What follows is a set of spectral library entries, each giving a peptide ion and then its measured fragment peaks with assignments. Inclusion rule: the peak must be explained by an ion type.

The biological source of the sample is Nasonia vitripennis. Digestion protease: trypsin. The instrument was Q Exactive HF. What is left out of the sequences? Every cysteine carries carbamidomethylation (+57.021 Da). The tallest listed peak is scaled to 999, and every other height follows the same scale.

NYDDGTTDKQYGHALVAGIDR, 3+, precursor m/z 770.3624
175.119=448 (y1) / 242.150=318 (AGI internal) / 250.118=999 (a2) / 278.112=315 (b2)
355.232=194 (ALVA internal) / 460.246=185 (y4) / 514.264=180 (y5-NH3) / 531.290=377 (y5)
630.362=406 (y6) / 714.380=222 (y13++) / 743.445=439 (y7) / 748.312=189 (b13++)
764.350=263 (precursor-H2O+++) / 783.828=143 (b14++) / 814.480=496 (y8) / 822.416=206 (y15++)
901.466=361 (y17++) / 958.972=245 (y18++) / 959.474=340 (y18++ isotope) / 1007.488=155 (y19-H2O++)
1007.972=97 (y19-NH3++) / 1016.491=845 (y19++) / 1171.612=198 (y11)
Estimated confidence: very strong

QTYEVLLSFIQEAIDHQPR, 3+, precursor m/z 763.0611
173.128=398 (LS-CO internal) / 175.118=190 (y1) / 185.164=167 (VL-CO internal) / 199.180=293 (LL-CO internal)
201.123=390 (LS internal) / 202.118=192 (a2) / 212.102=438 (b2-H2O) / 213.087=144 (b2-NH3)
213.159=138 (VL internal) / 227.175=231 (LL internal) / 229.117=183 (EV internal) / 230.113=385 (b2)
233.164=177 (FI-CO internal) / 235.106=184 (SF internal) / 242.150=157 (IQ internal) / 261.158=139 (FI internal)
272.170=582 (y2) / 293.112=851 (YE internal) / 348.190=142 (LSF internal) / 375.164=146 (b3-H2O)
376.150=228 (b3-NH3) / 392.180=286 (YEV internal) / 400.230=310 (y3) / 504.205=195 (b4-H2O)
505.193=599 (b4-NH3) / 537.288=876 (y4) / 538.762=209 (y9-NH3++) / 547.277=210 (y9++)
603.277=240 (b5-H2O) / 603.814=215 (y10++) / 652.316=657 (y5) / 677.350=266 (y11++)
716.362=340 (b6-H2O) / 717.353=240 (b6-NH3) / 720.865=750 (y12++) / 757.056=501 (precursor-H2O+++)
765.397=527 (y6) / 777.406=911 (y13++) / 829.446=259 (b7-H2O) / 833.952=744 (y14++)
836.437=699 (y7) / 883.480=431 (y15++) / 916.483=268 (b8-H2O) / 917.471=159 (b8-NH3)
948.014=223 (y16++) / 965.475=867 (y8) / 1029.532=293 (y17++) / 1076.516=345 (y9-NH3)
1093.538=999 (y9) / 1206.615=439 (y10) / 1353.697=204 (y11) / 1440.720=439 (y12)
Estimated confidence: very strong

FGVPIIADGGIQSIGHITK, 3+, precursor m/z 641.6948
147.112=121 (y1) / 171.113=121 (GI internal) / 177.101=131 (a2) / 183.149=999 (PI-CO internal)
187.143=91 (IT-CO internal) / 197.128=109 (VP internal) / 205.097=784 (b2) / 211.144=843 (PI internal)
215.138=312 (IT internal) / 248.160=171 (y2) / 304.165=159 (b3) / 308.170=67 (IGH internal)
324.227=264 (PII internal) / 361.242=110 (y3) / 395.263=139 (PIIA internal) / 433.244=68 (y8-H2O++)
433.741=118 (y8-NH3++) / 498.295=59 (y4) / 510.291=190 (PIIAD internal) / 555.323=461 (y5)
555.813=80 (y11++) / 613.326=88 (y12++) / 648.849=162 (y13++) / 668.406=195 (y6)
705.390=334 (y14++) / 737.419=154 (y7-H2O) / 755.439=518 (y7) / 761.921=40 (y15++)
801.459=55 (y16-H2O++) / 810.460=338 (y16++) / 866.475=220 (y8-NH3) / 883.495=307 (y8)
996.571=64 (y9) / 1053.593=73 (y10) / 1110.622=287 (y11) / 1225.646=298 (y12)
1296.689=405 (y13) / 1409.778=206 (y14)
Estimated confidence: very strong

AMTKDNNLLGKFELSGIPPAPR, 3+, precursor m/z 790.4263
173.129=62 (LS-CO internal) / 175.090=127 (a2) / 175.118=101 (y1) / 186.123=152 (GK internal)
201.123=63 (LS internal) / 203.085=82 (b2) / 230.150=71 (TK internal) / 269.160=160 (y5++)
272.171=89 (y2) / 440.264=103 (y4) / 520.286=63 (y5-NH3) / 537.314=999 (y5)
707.420=207 (y7) / 731.873=32 (b13++) / 784.417=52 (precursor-H2O+++) / 794.450=409 (y8)
860.442=99 (b16++) / 888.419=88 (b8) / 907.540=210 (y9) / 969.514=77 (y18++)
984.497=69 (b9-NH3) / 1001.501=100 (b9) / 1036.584=206 (y10) / 1058.542=54 (b10)
1084.100=77 (y20++) / 1183.642=196 (y11) / 1368.757=64 (y13)
Estimated confidence: very strong

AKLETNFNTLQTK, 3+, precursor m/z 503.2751
120.081=999 (imm(F)) / 129.102=725 (y1-H2O) / 130.086=85 (y1-NH3) / 147.112=168 (y1)
180.101=77 (y3-NH3++) / 187.143=66 (TL-CO internal) / 197.128=27 (TL-H2O internal) / 200.139=138 (b2)
215.139=98 (TL internal) / 216.097=63 (TN internal) / 234.122=26 (NF-CO internal) / 242.149=29 (LQ internal)
243.134=102 (LE internal) / 248.160=193 (y2) / 262.118=71 (NF internal) / 295.212=54 (b3-H2O)
313.220=28 (b3) / 358.206=80 (y3-H2O) / 359.192=122 (y3-NH3) / 376.220=118 (y3)
442.266=63 (b4) / 489.303=189 (y4) / 525.300=48 (b5-H2O) / 543.314=28 (b5)
572.343=25 (y5-H2O) / 590.350=316 (y5) / 622.315=52 (b11-NH3++) / 640.327=136 (b6-NH3)
657.352=153 (b6) / 686.383=128 (y6-H2O) / 687.367=196 (y6-NH3) / 704.390=226 (y6)
804.417=56 (b7) / 833.439=23 (y7-H2O) / 834.441=68 (y7-NH3) / 851.454=29 (y7)
Estimated confidence: very strong